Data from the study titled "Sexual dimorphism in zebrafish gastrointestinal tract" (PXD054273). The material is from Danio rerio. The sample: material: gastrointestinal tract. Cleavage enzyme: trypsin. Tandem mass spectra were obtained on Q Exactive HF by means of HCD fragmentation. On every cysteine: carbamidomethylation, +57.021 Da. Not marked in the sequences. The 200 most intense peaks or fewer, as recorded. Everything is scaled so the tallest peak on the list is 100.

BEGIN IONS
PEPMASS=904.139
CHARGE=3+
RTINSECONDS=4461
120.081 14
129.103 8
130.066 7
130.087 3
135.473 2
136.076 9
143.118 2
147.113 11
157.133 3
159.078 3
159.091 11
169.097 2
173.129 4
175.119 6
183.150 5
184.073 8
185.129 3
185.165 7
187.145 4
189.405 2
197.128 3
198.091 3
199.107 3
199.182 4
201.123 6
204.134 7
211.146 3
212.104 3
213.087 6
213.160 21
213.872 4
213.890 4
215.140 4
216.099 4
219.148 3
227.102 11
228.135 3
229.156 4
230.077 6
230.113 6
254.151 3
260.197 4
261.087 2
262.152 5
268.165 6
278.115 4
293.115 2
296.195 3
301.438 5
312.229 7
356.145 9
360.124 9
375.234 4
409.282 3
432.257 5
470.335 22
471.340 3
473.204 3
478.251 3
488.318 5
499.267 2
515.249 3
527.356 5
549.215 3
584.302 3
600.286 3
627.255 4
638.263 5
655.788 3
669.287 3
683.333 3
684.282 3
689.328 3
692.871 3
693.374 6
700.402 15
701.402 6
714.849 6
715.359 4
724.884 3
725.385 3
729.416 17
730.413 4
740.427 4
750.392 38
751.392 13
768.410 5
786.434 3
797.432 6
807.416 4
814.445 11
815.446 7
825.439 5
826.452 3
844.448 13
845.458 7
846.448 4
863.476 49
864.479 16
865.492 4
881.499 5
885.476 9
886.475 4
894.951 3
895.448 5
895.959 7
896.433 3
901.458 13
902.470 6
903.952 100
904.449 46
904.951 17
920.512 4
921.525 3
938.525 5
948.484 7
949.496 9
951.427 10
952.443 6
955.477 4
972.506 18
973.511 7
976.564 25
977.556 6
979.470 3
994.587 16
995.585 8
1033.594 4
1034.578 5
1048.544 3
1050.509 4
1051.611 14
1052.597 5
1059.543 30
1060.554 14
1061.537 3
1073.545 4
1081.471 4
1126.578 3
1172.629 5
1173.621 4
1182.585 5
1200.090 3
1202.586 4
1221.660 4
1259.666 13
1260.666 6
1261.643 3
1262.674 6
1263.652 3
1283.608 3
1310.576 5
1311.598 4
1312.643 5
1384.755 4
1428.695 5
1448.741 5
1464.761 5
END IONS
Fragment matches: {"175.119": "y1", "262.152": "y2", "375.234": "y3", "432.257": "y4", "693.374": "y6", "750.392": "y7", "863.476": "y8", "976.564": "y9", "1448.741": "y13", "724.884": "y13²⁺", "1200.090": "y23²⁺", "213.160": "b2", "312.229": "b3", "409.282": "b4", "1033.594": "b11", "1262.674": "b13", "846.448": "y8-NH3", "1384.755": "y13-CH4SO", "952.443": "y17-NH3²⁺", "185.165": "a2", "212.104": "int(GPG)", "228.135": "int(VAG)", "268.165": "int(PVA)", "360.124": "int(PDM[Oxidation])", "627.255": "int(PGGWND)", "120.081": "Imm-F", "159.091": "Imm-W", "725.385": "y13²⁺+i", "751.392": "y7+i", "864.479": "y8+i"}
Match: IVVPVAGPGGWNDPDM[Oxidation]LIIGNFGLSR
Probability correct: 0.90
Chemical formula: C123H192N32O35S
Theoretical neutral mass: 2709.3949 Da
Share of listed intensity explained: 25%
Bonds covered: 13 of 25
Protein: Alpha-galactosidase (gla, F1Q5G5)
Organism: Danio rerio